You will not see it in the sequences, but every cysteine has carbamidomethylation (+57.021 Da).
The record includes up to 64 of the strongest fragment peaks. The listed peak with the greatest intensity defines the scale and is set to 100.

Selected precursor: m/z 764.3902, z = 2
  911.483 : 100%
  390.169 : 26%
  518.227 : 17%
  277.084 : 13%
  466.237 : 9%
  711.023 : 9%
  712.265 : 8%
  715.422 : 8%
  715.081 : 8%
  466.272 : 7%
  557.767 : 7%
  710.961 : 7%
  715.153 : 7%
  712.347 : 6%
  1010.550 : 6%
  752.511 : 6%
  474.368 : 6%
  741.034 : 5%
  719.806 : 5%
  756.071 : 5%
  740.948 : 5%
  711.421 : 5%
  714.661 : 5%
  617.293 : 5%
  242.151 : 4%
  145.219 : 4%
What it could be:
1. M(ox)EIQVPPSPTDVAK (90%)
Mods: oxidation on M1; Formula: C66H110N16O23S; Precursor mass error: +0.5 ppm; Explained intensity: 58%; Cleavages seen: 4 of 13; Precursor neutral mass: 1526.766 Da
Peaks accounted for: IQ internal = 242.151, b2 = 277.084, b3 = 390.169, b4 = 518.227, b5 = 617.293, y9 = 911.483, y10 = 1010.550

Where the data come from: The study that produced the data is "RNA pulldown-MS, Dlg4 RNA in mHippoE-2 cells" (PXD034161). The origin of the sample is Mus musculus. The sample: strain: mHippoE-2; material: hippocampal cell line lysate; extract: RNA pulldown, streptavidin-agarose, biotin elution. For digestion, trypsin was used. For these measurements the instrument was Q Exactive HF.